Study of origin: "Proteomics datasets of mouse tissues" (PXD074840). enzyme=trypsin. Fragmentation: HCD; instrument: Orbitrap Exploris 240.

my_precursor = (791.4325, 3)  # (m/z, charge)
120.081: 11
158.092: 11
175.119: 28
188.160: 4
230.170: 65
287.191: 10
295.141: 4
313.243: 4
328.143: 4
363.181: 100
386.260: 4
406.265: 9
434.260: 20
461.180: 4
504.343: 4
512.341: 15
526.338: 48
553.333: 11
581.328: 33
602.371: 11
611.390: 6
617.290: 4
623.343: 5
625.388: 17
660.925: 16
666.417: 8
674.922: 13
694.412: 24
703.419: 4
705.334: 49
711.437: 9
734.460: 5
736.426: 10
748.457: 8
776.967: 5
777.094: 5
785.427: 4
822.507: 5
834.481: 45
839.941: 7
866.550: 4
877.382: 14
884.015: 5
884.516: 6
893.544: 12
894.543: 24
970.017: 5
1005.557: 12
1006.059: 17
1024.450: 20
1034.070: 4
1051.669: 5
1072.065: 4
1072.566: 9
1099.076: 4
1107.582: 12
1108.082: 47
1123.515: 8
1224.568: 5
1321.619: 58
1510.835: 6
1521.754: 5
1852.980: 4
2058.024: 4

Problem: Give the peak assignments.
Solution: 175.119 [y1], 363.181 [y3], 705.334 [y6], 877.382 [y8], 1024.450 [y9], 1123.515 [y10], 1224.568 [y11], 1321.619 [y12], 839.941 [y13++], 970.017 [y15++], 287.191 [b1], 434.260 [b2], 581.328 [b3], 694.412 [b4], 1051.669 [b5], 526.338 [b5++], 625.388 [b7++], 674.922 [b8++], 748.457 [b9++], 776.967 [b10++], 834.481 [b11++], 884.015 [b12++], 1005.557 [b14++], 1034.070 [b15++], 158.092 [y1-NH3], 461.180 [y4-NH3], 406.265 [a2], 553.333 [a3], 666.417 [a4], 785.427 [parent-H2O+++], 617.290 [PTVFGD internal], 120.081 [immonium F], 230.170 [cleaved tag], 884.516 [b12++ isotope], 1006.059 [b14++ isotope]

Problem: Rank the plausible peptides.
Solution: (tmt)-GFFIK(tmt)PTVFGDVQDGMR (prob. 99%)

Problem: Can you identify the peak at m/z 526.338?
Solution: Ion b5++ is the peak at m/z 526.338: the first 5 residues (GFFIK), charge 2+.

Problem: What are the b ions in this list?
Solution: b1, b2, b3, b4, b5, b7, b8, b9, b10, b11, b12, b14 and b15.

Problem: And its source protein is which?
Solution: Aldehyde dehydrogenase X, mitochondrial (Aldh1b1, Q9CZS1), residues 397 to 413.

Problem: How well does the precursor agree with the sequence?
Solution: Calculation gives m/z 791.4327, hence an error of -0.3 ppm.